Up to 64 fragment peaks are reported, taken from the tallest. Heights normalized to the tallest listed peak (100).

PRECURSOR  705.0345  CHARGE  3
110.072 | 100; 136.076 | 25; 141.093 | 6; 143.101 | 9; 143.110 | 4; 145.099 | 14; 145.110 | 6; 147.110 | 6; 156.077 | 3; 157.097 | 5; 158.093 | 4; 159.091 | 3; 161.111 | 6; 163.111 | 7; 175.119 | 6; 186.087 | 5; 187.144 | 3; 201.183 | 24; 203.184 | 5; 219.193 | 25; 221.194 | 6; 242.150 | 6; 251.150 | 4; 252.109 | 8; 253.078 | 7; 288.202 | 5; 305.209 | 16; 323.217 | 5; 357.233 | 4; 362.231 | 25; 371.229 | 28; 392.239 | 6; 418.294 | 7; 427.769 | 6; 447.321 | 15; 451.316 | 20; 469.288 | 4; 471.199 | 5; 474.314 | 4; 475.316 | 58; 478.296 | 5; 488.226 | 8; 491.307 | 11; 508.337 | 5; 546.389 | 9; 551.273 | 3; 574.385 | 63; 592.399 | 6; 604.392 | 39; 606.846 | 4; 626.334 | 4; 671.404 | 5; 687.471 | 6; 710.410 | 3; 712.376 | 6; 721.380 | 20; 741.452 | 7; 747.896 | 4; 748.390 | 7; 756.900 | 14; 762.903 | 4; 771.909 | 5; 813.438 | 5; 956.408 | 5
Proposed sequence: (+304.21)-SVLHLTQENDALHNAF (prob. 0.99)
Modified residues: an iTRAQ 8-plex tag on the N-terminus
Chemical formula: C86[13C]7H145N26[15N]O29
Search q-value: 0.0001
Measured neutral mass: 2112.082 Da
Matched peaks:
110.072 immonium H
158.093 int(NA-CO)
186.087 int(NA)
251.150 int(LH)
252.109 int(HN)
305.209 intact tag
362.231 b4-H2O(2+)
371.229 b4(2+)
392.239 b1
427.769 b5(2+)
469.288 b6-H2O(2+)
471.199 y4-NH3
478.296 b6(2+)
488.226 y4
491.307 b2
604.392 b3
606.846 b8(2+)
712.376 b10-H2O(2+)
721.380 b10(2+)
741.452 b4
747.896 b11-H2O(2+)
748.390 b11-NH3(2+)
756.900 b11(2+)
813.438 b12(2+)

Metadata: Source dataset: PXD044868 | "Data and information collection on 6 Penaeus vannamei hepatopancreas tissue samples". The sample was prepared from Penaeus vannamei. Conditions of this sample: material: hepatopancreas; treatment: white spot syndrome virus infection; time: 12 h post infection. The proteins had been digested by trypsin. Analysis was carried out on Q Exactive HF.